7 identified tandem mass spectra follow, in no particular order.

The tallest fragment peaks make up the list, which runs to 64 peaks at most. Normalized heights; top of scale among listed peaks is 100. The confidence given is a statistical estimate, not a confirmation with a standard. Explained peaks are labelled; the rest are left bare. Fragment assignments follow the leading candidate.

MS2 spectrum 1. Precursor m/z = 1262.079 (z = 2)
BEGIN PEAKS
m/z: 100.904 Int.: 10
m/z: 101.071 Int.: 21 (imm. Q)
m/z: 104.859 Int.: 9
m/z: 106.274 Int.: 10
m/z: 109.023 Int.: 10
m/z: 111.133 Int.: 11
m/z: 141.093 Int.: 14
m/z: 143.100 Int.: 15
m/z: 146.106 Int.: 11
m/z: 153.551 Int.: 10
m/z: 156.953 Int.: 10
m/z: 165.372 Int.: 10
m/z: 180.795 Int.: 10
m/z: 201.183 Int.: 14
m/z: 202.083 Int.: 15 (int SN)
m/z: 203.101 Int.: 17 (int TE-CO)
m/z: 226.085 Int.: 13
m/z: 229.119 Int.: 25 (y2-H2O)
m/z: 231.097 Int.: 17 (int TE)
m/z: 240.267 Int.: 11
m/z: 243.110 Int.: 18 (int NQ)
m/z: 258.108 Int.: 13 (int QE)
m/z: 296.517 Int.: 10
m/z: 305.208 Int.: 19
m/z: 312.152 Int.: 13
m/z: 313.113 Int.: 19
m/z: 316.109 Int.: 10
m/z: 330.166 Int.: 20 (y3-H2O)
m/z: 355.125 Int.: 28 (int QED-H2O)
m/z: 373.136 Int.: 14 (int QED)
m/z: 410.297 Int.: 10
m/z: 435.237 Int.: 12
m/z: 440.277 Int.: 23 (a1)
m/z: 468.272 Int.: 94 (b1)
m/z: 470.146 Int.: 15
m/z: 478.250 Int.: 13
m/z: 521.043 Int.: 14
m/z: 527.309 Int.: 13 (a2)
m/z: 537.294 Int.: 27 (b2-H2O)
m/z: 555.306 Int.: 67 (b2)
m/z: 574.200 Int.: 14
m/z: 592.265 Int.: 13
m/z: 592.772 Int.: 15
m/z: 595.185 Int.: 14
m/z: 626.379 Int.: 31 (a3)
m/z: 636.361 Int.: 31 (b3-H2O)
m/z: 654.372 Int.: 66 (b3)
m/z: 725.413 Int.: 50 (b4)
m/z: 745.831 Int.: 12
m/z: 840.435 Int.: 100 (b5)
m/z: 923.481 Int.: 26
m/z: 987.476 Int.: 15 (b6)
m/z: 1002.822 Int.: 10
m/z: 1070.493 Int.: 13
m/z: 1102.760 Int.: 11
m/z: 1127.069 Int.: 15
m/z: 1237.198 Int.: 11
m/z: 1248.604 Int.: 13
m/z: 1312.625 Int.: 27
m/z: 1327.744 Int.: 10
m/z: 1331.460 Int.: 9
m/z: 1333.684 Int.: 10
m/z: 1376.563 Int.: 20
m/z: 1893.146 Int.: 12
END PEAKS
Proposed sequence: (itraq8)-YSVADM(ox)M(ox)NQISNQEDLTEV (probable, 90%)
Mods: an iTRAQ 8-plex tag on the N-terminus, oxidation on M6 and oxidation on M7; Theoretical neutral mass: 2522.1459 Da; Cleavages seen: 6 of 18

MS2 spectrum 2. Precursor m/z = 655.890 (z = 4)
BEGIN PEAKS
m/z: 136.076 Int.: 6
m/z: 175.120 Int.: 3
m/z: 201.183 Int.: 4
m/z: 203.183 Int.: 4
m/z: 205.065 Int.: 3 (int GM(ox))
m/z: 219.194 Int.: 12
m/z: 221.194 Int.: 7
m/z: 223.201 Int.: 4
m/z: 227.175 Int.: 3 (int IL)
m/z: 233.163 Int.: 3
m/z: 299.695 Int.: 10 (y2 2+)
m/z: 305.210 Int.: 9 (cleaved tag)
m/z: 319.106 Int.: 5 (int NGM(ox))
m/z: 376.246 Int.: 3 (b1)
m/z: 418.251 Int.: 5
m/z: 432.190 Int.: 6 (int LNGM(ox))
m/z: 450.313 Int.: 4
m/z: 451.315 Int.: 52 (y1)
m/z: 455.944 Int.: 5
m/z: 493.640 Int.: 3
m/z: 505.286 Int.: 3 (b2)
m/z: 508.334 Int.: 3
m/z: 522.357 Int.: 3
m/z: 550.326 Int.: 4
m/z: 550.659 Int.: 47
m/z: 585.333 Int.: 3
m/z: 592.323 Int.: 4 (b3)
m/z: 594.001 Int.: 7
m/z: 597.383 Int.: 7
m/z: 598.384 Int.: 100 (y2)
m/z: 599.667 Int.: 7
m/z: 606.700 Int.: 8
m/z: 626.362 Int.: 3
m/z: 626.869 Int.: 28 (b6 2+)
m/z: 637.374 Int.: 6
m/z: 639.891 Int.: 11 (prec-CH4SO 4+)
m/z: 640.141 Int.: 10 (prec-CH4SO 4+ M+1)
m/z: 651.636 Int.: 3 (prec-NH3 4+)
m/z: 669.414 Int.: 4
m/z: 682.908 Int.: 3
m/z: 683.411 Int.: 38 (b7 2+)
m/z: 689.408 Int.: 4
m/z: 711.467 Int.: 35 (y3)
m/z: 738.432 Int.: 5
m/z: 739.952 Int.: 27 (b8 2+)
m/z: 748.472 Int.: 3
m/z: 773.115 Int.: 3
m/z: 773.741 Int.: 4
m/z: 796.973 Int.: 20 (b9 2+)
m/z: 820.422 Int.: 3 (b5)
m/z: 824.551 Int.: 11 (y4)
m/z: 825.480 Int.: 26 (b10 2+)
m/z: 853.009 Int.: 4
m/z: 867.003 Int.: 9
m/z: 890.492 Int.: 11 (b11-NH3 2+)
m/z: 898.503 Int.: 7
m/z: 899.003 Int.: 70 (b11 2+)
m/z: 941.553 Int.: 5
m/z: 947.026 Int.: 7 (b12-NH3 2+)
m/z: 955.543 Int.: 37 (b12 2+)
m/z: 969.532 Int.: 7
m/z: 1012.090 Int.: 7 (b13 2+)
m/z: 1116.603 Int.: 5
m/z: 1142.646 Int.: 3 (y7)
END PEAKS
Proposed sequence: (itraq8)-AESIDK(itraq8)ILNGM(ox)ILFK(itraq8) (confident, 99%)
Mods: an iTRAQ 8-plex tag on the N-terminus, an iTRAQ 8-plex tag on K6, oxidation on M11 and an iTRAQ 8-plex tag on K15; Theoretical neutral mass: 2619.5438 Da; Cleavages seen: 13 of 14

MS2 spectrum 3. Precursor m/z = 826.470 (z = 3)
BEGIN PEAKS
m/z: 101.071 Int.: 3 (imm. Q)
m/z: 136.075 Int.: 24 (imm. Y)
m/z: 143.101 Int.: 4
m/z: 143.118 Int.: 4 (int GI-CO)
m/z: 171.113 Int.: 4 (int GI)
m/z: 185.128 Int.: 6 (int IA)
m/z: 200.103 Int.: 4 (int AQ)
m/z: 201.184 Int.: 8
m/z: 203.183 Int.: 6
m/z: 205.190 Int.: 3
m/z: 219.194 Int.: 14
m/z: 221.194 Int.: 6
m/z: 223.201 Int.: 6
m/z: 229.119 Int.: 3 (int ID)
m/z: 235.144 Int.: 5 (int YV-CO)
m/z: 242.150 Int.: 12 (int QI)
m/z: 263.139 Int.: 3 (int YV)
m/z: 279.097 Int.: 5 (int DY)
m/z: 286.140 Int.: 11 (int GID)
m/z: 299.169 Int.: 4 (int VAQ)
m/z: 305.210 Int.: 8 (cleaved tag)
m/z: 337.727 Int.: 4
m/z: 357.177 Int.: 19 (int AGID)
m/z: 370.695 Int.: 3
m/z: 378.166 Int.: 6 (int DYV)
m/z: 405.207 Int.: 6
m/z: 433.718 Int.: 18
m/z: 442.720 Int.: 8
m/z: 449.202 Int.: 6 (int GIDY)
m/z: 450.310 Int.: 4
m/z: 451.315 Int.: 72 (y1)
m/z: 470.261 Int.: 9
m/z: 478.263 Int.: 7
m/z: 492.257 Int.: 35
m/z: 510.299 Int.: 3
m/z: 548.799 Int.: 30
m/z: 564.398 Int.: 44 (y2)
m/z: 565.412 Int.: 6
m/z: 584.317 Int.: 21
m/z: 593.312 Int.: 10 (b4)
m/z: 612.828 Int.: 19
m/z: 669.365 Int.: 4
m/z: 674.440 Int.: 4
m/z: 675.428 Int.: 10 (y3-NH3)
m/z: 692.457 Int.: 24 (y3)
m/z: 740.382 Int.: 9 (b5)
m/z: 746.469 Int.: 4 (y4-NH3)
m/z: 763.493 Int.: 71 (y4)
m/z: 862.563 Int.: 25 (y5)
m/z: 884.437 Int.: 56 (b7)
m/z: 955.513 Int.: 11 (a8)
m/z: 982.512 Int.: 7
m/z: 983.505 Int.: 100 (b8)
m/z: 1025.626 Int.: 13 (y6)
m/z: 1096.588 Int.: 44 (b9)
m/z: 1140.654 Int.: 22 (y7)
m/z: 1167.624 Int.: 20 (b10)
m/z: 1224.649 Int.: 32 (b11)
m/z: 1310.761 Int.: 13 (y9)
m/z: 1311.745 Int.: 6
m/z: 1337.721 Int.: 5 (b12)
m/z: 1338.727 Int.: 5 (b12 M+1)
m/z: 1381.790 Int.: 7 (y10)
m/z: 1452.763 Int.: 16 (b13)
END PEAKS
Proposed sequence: (itraq8)-GSGSFSGVIAGIDYVAQIK(itraq8) (confident, 99%)
Mods: an iTRAQ 8-plex tag on the N-terminus and an iTRAQ 8-plex tag on K19; Theoretical neutral mass: 2476.3787 Da; Cleavages seen: 14 of 18

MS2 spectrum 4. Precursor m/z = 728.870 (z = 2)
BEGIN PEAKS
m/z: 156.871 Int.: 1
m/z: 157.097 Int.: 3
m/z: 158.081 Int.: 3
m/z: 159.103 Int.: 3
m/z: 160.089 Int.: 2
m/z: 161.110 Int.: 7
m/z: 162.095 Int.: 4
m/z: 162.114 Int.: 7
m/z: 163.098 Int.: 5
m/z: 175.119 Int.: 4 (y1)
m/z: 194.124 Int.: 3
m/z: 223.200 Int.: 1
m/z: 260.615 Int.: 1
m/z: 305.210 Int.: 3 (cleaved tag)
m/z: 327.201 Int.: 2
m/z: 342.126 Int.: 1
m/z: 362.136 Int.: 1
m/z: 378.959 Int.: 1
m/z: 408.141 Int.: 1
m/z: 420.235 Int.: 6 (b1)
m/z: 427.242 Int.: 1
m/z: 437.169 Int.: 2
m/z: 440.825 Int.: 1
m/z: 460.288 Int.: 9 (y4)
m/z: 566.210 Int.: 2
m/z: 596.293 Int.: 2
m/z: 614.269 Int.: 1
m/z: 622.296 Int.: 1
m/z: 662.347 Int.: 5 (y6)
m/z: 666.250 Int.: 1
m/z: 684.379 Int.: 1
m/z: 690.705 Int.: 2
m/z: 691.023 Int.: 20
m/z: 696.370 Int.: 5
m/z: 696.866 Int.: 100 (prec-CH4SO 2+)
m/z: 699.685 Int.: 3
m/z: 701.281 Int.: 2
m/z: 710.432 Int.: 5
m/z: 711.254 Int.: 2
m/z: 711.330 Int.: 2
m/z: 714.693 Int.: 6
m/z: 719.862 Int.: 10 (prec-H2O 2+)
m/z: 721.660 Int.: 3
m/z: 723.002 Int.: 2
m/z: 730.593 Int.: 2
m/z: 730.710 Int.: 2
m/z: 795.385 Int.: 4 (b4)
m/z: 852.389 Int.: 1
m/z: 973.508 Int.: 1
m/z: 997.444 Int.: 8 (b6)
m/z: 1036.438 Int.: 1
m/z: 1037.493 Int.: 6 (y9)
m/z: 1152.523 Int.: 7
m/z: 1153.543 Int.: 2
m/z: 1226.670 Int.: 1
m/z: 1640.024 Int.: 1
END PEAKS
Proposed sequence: (itraq8)-DLM(ox)DSDLATR (probable, 90%)
Mods: an iTRAQ 8-plex tag on the N-terminus and oxidation on M3; Theoretical neutral mass: 1455.7182 Da; Cleavages seen: 4 of 9

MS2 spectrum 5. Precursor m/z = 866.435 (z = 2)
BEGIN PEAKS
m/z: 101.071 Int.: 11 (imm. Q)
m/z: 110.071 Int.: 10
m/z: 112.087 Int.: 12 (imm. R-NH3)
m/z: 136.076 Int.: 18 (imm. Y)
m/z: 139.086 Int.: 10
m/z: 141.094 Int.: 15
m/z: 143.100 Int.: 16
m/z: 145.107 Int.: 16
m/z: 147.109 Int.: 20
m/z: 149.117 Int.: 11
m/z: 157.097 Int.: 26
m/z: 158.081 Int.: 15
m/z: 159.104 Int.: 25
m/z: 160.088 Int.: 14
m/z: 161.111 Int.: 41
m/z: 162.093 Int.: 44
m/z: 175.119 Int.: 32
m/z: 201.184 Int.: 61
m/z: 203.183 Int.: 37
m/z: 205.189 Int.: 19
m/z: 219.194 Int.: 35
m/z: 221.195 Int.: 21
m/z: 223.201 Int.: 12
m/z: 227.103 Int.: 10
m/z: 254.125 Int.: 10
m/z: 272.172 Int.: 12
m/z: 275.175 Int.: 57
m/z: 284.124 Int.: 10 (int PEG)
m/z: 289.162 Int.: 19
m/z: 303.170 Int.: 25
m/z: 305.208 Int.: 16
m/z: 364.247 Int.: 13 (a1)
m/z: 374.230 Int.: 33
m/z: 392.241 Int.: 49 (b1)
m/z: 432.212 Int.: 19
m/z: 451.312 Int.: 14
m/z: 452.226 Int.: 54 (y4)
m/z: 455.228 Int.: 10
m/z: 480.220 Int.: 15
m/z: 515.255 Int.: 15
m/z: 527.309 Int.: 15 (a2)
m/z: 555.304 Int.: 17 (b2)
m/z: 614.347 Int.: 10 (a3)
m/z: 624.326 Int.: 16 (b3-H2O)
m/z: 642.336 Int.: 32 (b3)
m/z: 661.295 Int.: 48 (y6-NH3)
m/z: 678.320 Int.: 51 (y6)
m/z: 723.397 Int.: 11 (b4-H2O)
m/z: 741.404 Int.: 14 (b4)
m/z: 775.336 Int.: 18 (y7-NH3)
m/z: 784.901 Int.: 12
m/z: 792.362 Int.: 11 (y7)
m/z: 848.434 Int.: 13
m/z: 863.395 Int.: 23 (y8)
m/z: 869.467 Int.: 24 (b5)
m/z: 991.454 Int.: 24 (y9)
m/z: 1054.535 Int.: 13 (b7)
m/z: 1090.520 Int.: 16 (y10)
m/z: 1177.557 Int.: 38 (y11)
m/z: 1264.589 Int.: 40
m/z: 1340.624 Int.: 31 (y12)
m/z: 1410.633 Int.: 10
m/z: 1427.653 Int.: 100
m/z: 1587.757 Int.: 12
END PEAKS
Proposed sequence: (itraq8)-SYSVQANPEGGRY (confident, 99%)
Mods: an iTRAQ 8-plex tag on the N-terminus; Theoretical neutral mass: 1730.8531 Da; Cleavages seen: 8 of 12

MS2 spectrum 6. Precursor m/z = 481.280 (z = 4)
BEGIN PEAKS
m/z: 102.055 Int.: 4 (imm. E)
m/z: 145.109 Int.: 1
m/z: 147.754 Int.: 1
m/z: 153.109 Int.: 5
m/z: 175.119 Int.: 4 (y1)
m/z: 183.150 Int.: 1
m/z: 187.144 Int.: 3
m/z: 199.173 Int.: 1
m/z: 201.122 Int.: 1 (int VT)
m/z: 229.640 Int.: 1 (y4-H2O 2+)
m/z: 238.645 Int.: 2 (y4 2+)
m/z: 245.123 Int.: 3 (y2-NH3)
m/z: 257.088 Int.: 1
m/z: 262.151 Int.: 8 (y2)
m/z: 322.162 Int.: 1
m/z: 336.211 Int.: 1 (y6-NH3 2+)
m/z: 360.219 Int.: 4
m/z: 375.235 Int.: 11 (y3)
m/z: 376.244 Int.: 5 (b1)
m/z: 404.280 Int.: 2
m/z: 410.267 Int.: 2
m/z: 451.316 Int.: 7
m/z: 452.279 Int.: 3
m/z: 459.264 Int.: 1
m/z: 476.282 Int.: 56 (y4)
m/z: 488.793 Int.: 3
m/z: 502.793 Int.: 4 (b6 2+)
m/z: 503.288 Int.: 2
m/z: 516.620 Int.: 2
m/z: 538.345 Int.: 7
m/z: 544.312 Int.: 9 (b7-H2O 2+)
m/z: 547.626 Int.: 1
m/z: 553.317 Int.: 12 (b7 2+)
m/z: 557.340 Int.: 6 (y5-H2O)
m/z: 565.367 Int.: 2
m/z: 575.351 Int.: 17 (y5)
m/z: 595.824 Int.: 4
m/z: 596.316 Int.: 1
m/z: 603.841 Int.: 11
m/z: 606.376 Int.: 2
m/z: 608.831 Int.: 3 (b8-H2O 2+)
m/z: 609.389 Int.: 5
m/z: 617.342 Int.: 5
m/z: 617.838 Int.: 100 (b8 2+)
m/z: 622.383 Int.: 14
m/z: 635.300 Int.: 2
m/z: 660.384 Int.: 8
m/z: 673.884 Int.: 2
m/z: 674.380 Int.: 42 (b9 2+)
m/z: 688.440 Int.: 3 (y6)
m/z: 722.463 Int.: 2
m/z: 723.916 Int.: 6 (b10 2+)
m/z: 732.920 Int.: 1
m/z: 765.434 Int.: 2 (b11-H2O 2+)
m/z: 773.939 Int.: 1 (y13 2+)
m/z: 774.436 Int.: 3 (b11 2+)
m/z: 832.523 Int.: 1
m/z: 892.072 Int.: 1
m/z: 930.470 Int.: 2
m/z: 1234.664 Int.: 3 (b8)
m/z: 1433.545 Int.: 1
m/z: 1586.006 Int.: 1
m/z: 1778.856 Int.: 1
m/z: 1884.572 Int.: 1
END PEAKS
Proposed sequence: (itraq8)-AFDRPITELVTLSR (confident, 99%)
Mods: an iTRAQ 8-plex tag on the N-terminus; Theoretical neutral mass: 1921.0940 Da; Cleavages seen: 9 of 13

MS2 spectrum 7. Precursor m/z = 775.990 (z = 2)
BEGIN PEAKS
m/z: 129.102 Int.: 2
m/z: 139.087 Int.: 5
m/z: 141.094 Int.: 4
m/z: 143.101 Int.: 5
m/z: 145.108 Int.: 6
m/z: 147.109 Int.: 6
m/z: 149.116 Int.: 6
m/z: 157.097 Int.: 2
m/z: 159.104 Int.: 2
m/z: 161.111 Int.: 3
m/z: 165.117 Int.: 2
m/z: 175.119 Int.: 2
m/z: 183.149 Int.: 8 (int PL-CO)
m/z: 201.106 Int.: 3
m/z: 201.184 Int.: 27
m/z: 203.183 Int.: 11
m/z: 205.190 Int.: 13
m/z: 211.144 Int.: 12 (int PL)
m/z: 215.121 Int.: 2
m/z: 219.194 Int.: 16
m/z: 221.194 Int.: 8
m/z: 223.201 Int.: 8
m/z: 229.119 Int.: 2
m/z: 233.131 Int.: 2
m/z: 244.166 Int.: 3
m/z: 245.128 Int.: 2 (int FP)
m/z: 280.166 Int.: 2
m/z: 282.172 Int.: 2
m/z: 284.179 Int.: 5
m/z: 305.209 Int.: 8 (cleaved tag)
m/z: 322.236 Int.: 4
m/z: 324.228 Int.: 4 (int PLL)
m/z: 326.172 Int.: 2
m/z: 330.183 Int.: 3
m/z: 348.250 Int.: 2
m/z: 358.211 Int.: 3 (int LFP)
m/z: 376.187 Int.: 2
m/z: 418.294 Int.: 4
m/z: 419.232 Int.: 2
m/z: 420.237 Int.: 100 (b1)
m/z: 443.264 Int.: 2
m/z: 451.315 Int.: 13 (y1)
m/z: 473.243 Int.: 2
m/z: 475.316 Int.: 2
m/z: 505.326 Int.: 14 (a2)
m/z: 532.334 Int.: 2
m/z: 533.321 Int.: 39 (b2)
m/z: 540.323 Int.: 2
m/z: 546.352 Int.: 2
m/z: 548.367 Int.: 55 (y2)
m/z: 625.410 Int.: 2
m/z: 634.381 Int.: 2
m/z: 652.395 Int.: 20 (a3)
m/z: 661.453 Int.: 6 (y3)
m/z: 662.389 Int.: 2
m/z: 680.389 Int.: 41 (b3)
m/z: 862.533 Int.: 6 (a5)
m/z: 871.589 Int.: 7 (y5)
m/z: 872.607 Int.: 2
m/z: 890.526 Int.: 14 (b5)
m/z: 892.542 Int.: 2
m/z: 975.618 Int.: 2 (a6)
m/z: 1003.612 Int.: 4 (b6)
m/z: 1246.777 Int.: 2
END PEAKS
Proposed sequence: (itraq8)-DLFPLLPK(itraq8) (confident, 98%)
Mods: an iTRAQ 8-plex tag on the N-terminus and an iTRAQ 8-plex tag on K8; Theoretical neutral mass: 1549.9693 Da; Cleavages seen: 6 of 7

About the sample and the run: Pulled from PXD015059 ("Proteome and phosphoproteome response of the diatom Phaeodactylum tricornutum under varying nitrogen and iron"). Derived from Phaeodactylum tricornutum. Protein digestion was performed with trypsin. Mass spectrometer used: LTQ Orbitrap Velos.